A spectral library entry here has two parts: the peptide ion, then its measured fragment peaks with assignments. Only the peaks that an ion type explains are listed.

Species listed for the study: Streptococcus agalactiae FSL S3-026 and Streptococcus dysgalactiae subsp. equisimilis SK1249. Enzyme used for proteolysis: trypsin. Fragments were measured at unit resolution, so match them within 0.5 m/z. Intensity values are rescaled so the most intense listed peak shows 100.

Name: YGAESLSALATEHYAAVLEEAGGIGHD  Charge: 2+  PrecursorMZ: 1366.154
1299.73 | 100 (b26 2+)
1735.85 | 84 (b17 13C)
1768.91 | 84 (y17)
997.43 | 80 (y10)
1734.81 | 74 (b17)
1840.75 | 62 (y18 13C)
1839.83 | 56 (y18)
998.52 | 56 (y10 13C)
1167.61 | 53 (y12)
1848.94 | 51 (b18 13C)
1168.48 | 49 (y12 13C)
1769.74 | 48 (y17 13C)
1538.79 | 47 (y15)
1847.86 | 46 (b18)
1952.95 | 44 (y19)
1493.67 | 44 (b14)
1565.69 | 43 (b15 13C)
1564.74 | 43 (b15)
1238.65 | 41 (y13)
1953.93 | 40 (y19 13C)
1539.74 | 40 (y15 13C)
884.40 | 39 (y9)
626.34 | 38 (y7)
1401.73 | 35 (y14)
1494.81 | 32 (b14 13C)
555.21 | 29 (y6)
1096.60 | 28 (y11)
1977.86 | 28 (b19 13C)
1977.01 | 26 (b19)
755.27 | 25 (y8)
866.42 | 23 (y9-H2O)
1667.72 | 23 (y16)
1239.62 | 23 (y13 13C)
864.50 | 20 (a9)
ID confidence: confident